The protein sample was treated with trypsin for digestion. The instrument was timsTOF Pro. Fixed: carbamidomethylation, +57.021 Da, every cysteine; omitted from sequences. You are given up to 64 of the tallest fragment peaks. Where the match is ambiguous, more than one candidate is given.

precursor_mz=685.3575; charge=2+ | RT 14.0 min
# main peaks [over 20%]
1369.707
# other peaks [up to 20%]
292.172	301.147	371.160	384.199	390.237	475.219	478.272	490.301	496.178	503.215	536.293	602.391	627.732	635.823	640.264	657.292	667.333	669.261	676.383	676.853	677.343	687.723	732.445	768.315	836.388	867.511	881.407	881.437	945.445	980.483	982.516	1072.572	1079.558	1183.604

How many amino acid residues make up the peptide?
A total of 13 residues.

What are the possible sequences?
1) VSNSDHQLVVSGK (99%)

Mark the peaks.
301.147: b3, 371.160: b4-NH3, 390.237: y4, 503.215: b5, 602.391: y6, 635.823: y12++, 640.264: b6, 676.853: prec-NH3++, 768.315: b7, 867.511: y8, 881.407: b8, 980.483: b9, 982.516: y9, 1079.558: b10, 1183.604: y11, 1369.707: prec

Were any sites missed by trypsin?
There are none.

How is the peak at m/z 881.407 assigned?
The peak at m/z 881.407 is the ion b8, which here means the first 8 residues (VSNSDHQL), charge 1+.